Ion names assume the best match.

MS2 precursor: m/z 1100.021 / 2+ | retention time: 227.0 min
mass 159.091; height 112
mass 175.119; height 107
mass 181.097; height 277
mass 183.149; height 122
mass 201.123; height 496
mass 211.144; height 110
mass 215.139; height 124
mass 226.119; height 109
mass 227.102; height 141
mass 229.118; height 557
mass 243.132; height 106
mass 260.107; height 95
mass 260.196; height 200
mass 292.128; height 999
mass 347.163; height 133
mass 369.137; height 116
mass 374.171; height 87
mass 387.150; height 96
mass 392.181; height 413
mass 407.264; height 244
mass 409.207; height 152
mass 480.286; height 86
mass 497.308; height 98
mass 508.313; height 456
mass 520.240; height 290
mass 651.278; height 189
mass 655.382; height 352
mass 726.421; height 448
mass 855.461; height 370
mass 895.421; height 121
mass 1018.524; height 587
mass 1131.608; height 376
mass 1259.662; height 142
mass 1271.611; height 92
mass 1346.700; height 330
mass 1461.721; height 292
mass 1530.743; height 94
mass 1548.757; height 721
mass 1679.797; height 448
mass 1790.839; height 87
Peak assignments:
a2	201.12
b2	229.12
QM internal	260.11
y2	260.20
YQ internal	292.13
b3-H2O	374.17
b3	392.18
y3	407.26
y4	508.31
b4	520.24
b5	651.28
y5	655.38
y6	726.42
y7	855.46
y15-H2O^2	895.42
y8	1018.52
y9	1131.61
y10	1259.66
y11	1346.70
y12	1461.72
y13-H2O	1530.74
y13	1548.76
y14	1679.80
y15-NH3	1790.84
Top candidate: DLYQMSDSQLYEAFTFLK
Probability correct: 99%
Close rivals: -
Modified residues: none; Molecular formula: C101H147N21O32S; Monoisotopic mass: 2198.0242 Da; Share of listed intensity explained: 81%; Backbone bonds with an ion: 15 of 17; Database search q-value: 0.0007; Precursor neutral mass: 2198.027 Da

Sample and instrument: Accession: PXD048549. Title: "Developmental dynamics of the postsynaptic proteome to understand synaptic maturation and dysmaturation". The study covers Callithrix jacchus and Mus musculus. Experimental condition: health: normal; time: adult; extract: postsynaptic density fraction. Digestion protease: trypsin. Data were collected with HCD fragmentation on Q Exactive HF-X.